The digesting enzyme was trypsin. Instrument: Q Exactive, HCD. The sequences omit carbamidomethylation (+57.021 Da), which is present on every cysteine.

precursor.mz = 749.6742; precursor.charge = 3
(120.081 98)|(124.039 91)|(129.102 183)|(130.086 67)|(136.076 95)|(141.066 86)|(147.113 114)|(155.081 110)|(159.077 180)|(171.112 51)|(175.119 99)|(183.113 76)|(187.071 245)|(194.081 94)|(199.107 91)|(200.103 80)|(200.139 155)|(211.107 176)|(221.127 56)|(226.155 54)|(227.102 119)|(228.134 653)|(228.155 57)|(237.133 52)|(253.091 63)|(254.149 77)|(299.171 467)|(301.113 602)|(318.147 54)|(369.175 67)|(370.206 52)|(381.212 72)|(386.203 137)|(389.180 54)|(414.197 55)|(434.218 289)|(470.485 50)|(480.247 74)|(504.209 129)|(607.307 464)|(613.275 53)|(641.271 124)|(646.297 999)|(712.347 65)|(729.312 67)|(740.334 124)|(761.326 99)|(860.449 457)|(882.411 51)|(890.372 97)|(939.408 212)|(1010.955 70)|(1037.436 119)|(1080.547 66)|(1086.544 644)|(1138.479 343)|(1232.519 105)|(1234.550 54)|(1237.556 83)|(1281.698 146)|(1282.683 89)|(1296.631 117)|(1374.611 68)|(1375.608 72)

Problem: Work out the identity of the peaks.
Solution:
| m/z | ion |
|---|---|
| 175.119 | y1 +R |
| 434.218 | y3 +VC |
| 646.297 | y5 +PD |
| 761.326 | y6 +N[Deamidated] |
| 890.372 | y7 +E |
| 1037.436 | y8 +F |
| 1138.479 | y9 +T |
| 1237.556 | y10 +V |
| 1374.611 | y11 +H |
| 939.408 | y16++ |
| 228.134 | b2 +VQ |
| 299.171 | b3 +A |
| 370.206 | b4 +A |
| 211.107 | b2-NH3 |
| 200.139 | a2 |
| 155.081 | internal-PG |
| 159.077 | internal-AD-CO |
| 187.071 | internal-AD |
| 200.103 | internal-QA |
| 237.133 | internal-HV |
| 253.091 | internal-DH |
| 318.147 | internal-PGY |
| 389.180 | internal-APGY |
| 504.209 | internal-PGYAD |
| 641.271 | internal-PGYADH |
| 120.081 | imm(F) |
| 136.076 | imm(Y) |
| 1375.608 | y11 isotope |

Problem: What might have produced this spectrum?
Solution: VQAAPGYADHVTFEN[Deamidated]PDVCR
Assignment confidence: secure
Runners-up: none close

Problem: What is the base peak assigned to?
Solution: That peak, m/z 646.297, is y5: the last 5 residues (PDVCR), charge 1+.